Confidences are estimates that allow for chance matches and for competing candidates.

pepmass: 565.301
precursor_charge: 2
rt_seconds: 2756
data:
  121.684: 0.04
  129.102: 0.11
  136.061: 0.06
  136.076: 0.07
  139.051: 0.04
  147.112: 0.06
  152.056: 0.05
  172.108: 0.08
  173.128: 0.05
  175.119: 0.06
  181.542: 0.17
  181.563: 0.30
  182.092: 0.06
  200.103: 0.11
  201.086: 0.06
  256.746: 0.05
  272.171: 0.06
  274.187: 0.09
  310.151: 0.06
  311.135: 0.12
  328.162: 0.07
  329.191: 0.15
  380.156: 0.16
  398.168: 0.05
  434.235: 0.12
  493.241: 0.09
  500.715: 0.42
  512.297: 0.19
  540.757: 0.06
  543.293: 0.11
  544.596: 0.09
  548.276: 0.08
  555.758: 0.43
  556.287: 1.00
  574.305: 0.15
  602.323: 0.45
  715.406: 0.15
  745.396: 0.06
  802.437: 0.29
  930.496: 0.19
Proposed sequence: QAQSLSSVGPR
Reliability: confident
Modified residues: none; Chemical formula: C46H80N16O17; Calculated mass: 1128.5887 Da; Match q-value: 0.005; Source protein: U4/U6.U5 tri-snRNP-associated protein 1 (Sart1, Q9Z315); Peptide ends: one end was not made by the enzyme; Residues whose order the peaks leave open: Q1-A2, S6-V8
What each peak is: 172.108 = a2, 175.119 = y1, 182.092 = b2-H2O, 200.103 = b2, 272.171 = y2, 310.151 = b3-H2O, 311.135 = b3-NH3, 328.162 = b3, 329.191 = y3, 398.168 = b4-NH3, 556.287 = parent-H2O++, 602.323 = y6, 715.406 = y7, 802.437 = y8, 930.496 = y9

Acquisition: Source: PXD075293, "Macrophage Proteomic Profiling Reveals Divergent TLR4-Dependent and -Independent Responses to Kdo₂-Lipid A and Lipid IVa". Species of origin: Mus musculus. Sample conditions: strain: immortalized bone-marrow-derived macrophages (iBMDM); material: cells; genotype: wild type; treatment: Pam3CSK4 priming then transfected Kdo2-lipid A (double stimulation); time: 6 h priming then 24 h transfection. Peptides were produced with trypsin as the protease. MS/MS on LTQ Orbitrap Elite, fragmentation by HCD.